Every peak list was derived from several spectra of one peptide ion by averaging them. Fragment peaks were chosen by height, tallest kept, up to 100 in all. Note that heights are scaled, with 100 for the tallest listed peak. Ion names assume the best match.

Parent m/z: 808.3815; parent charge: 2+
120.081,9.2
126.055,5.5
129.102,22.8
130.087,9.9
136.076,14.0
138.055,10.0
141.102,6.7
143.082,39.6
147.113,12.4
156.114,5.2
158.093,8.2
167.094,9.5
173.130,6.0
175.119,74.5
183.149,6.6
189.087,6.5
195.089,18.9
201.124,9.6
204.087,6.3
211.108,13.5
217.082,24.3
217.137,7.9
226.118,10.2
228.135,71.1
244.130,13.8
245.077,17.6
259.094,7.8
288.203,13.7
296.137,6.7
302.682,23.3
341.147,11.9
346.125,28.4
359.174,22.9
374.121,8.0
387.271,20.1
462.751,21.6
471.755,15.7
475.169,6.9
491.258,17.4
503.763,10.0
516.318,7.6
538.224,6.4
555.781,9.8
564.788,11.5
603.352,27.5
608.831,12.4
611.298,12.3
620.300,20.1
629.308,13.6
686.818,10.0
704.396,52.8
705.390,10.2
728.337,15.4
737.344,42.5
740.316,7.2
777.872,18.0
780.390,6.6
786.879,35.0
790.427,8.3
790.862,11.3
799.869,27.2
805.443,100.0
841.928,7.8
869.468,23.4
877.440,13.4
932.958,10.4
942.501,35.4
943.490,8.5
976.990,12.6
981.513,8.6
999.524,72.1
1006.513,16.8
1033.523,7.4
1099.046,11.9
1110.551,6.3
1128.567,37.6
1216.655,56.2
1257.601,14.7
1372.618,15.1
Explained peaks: 175.119 (y1); 288.203 (y2); 387.271 (y3); 516.318 (y4); 603.352 (y5); 704.396 (y6); 805.443 (y7); 942.501 (y8); 471.755 (y8²⁺); 999.524 (y9); 1128.567 (y10); 564.788 (y10²⁺); 1257.601 (y11); 629.308 (y11²⁺); 686.818 (y12²⁺); 737.344 (y13²⁺); 143.082 (b1); 244.130 (b2); 158.093 (y1-NH3); 462.751 (y8-H2O²⁺); 981.513 (y9-H2O); 491.258 (y9-H2O²⁺); 1110.551 (y10-H2O); 555.781 (y10-H2O²⁺); 620.300 (y11-H2O²⁺); 728.337 (y13-H2O²⁺); 226.118 (b2-H2O); 341.147 (b3-H2O); 799.869 (precursor-NH3²⁺); 167.094 (GH-CO internal); 189.087 (TS internal); 195.089 (GH internal); 217.082 (TD internal); 245.077 (DE internal); 259.094 (EE internal); 296.137 (GHT internal); 346.125 (TDE internal); 374.121 (DEE internal); 475.169 (TDEE internal); 705.390 (y6 iso1); 943.490 (y8 iso1)
Proposed sequence: (+43.01)-VTDEEGHTTSEVIR (very high)
PTMs: carbamylation on the N-terminus | Molecular formula: C65H106N20O28 | Calculated mass: 1614.7485 Da | Matched intensity: 62% | Bonds covered: 13 of 13 | Order taken from the database: none

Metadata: Species of origin: Escherichia coli. Peptide fragmentation: HCD.